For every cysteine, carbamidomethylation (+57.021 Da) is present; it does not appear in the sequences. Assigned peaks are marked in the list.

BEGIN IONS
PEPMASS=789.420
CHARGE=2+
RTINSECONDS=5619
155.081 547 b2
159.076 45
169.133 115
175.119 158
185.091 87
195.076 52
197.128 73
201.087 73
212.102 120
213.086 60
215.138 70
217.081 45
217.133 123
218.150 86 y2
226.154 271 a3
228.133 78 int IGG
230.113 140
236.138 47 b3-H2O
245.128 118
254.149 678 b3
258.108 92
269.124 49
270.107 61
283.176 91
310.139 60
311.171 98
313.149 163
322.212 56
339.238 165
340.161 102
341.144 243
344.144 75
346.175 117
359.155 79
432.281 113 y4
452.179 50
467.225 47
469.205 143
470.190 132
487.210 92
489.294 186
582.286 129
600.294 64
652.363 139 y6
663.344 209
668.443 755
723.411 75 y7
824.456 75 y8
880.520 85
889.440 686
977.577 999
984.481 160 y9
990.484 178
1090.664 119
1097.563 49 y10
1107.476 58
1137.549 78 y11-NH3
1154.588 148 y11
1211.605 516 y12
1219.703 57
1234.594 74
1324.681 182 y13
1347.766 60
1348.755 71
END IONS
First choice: GPVIGGLCTAGYTLAK (secure)
PTMs: only the fixed ones
Taxon: Ruegeria pomeroyi
Order taken from the database: G1-P2, G11-Y12, T13-L14, A15-K16
Likely also present: QTGAELPPDPILVAR (2+, m/z 788.94): y1 175.12, b2 230.11, b6 600.29, y6 668.44, y8 880.52, y9 977.58, y10 1090.66, y11 1219.70, y13 1347.77

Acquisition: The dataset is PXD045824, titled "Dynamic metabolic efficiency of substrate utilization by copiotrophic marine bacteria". Species listed for the study: Alteromonas macleodii and Ruegeria pomeroyi DSS-3. Conditions of this sample: strain: DSS-3; material: cells; medium: acetate. The peptides come from proteins digested with trypsin. MS/MS acquired on Orbitrap Fusion.